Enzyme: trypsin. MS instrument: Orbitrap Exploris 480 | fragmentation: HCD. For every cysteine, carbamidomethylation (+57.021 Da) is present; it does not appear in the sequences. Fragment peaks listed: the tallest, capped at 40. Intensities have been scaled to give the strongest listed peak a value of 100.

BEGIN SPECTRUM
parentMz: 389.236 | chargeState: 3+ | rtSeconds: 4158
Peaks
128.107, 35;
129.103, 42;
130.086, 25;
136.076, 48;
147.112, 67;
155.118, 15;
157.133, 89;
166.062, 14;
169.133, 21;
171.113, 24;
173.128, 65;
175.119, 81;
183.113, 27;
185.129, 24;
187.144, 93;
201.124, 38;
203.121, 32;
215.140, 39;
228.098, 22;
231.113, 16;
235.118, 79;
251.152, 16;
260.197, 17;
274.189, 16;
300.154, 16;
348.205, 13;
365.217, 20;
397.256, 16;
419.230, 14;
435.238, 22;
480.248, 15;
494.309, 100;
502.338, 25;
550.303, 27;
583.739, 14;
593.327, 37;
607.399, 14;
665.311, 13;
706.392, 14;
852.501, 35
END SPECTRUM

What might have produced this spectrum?
VTLSSALPHIK
ID confidence: 99%

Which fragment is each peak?
- y1, 147.112
- y2, 260.197
- y3, 397.256
- y4, 494.309
- y5, 607.399
- y8, 852.501
- b2, 201.124
- y1-18, 129.103
- y1-17, 130.086
- b2-18, 183.113
- a2, 173.128
- int(LPH), 348.205

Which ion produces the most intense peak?
Peak at m/z 494.309, assigned y4: the last 4 residues (PHIK), charge 1+.

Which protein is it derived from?
Extra-cytoplasmic solute receptor (bug, Q1LEX8), residues 209 to 219.

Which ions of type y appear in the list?
y1, y2, y3, y4, y5 and y8.

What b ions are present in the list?
b2.